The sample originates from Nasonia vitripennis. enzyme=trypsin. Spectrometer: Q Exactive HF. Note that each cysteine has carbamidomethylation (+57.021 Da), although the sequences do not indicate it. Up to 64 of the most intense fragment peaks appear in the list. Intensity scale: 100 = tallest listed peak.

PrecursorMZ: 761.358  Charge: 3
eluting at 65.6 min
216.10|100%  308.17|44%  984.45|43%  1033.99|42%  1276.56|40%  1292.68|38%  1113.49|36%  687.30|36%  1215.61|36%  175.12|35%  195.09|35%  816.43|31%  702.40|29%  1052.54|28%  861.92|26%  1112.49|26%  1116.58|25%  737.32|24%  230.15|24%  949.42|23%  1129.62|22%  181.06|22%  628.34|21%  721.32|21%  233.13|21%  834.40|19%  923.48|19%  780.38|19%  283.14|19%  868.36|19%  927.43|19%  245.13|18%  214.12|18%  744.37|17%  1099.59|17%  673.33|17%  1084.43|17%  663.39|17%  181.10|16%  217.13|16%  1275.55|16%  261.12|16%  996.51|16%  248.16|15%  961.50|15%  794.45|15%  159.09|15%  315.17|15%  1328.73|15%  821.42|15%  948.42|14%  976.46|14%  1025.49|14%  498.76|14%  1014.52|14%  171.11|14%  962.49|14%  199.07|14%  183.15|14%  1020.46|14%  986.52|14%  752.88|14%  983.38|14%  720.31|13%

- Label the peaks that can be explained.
  248.16 = y2 +TK, 794.45 = y7, 923.48 = y8 +E, 1052.54 = y9 +E, 780.38 = y13^2+, 861.92 = y14^2+ +Y, 927.43 = y15^2+ +M, 984.45 = y16^2+ +N, 1033.99 = y17^2+ +V, 216.10 = b2 +SQ, 315.17 = b3 +V, 230.15 = y2-H2O, 1025.49 = y17-NH3^2+, 199.07 = b2-NH3

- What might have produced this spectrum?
  SQVNMYTDKYEEFQSALTK [firm]

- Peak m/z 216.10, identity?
  The peak at m/z 216.10 comes from b2, that is, the first 2 residues (SQ), charge 1+.

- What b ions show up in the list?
  b2 and b3.

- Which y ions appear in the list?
  y2, y7, y8, y9, y13, y14, y15, y16 and y17.